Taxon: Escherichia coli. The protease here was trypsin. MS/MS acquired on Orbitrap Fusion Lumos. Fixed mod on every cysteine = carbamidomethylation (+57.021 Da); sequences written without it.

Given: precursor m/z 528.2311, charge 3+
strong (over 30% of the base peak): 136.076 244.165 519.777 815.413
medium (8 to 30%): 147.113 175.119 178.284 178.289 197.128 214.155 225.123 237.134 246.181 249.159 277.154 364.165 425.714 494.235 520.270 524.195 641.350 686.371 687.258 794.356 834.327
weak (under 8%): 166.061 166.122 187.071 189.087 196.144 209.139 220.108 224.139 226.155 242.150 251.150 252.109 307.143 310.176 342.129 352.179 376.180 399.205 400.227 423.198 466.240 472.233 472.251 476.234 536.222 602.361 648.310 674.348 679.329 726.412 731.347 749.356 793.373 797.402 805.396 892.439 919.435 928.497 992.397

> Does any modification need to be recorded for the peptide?
The answer is no.

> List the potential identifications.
{"VHADAPGTFYCGCK": "99%"}

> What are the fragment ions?
136.076 is Imm-Y, 147.113 is y1, 209.139 is a2, 237.134 is b2, 307.143 is y2, 364.165 is y3, 423.198 is b4, 466.240 is a5, 494.235 is b5, 524.195 is y4, 536.222 is y9-H2O^2, 648.310 is b7, 687.258 is y5, 731.347 is b8-H2O, 749.356 is b8, 834.327 is y6, 992.397 is y8